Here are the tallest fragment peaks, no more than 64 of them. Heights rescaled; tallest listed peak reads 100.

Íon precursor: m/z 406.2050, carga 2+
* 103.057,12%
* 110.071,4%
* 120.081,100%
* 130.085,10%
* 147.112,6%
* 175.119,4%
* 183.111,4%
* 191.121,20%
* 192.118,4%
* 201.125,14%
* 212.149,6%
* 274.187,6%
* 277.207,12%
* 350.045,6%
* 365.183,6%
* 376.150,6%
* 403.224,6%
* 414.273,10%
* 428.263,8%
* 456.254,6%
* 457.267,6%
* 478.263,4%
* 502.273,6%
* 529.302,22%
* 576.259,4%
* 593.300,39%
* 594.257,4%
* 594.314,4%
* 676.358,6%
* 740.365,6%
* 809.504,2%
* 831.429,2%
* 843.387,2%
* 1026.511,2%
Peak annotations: y1 +K 147.11 | y3 +M[+15.9949]A 365.18 | y4 +L 478.26 | y5 +D 593.30 | y6 +F 740.37 | b5 594.26 | y1-NH3 130.09 | y2-NH3 201.13 | b5-H2O 576.26 | a2 191.12 | internal DLM[+15.9949] 376.15 | imm F 120.08
Peptide candidates:
1. AFDLM[+15.9949]AK	high
Error: +1.1 ppm; Intensity explained: 61%; Cleavages seen: 6 of 6; Measured neutral mass: 810.395 Da; Residues the ladder does not order: none

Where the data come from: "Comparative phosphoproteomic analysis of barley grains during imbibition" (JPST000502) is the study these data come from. Sample details: organism: Hordeum vulgare; strain: Golden Promise; material: embryo; extract: phosphopeptide enrichment (HAMMOC, titania). The digest was prepared with trypsin. The peptides were measured on TripleTOF 5600.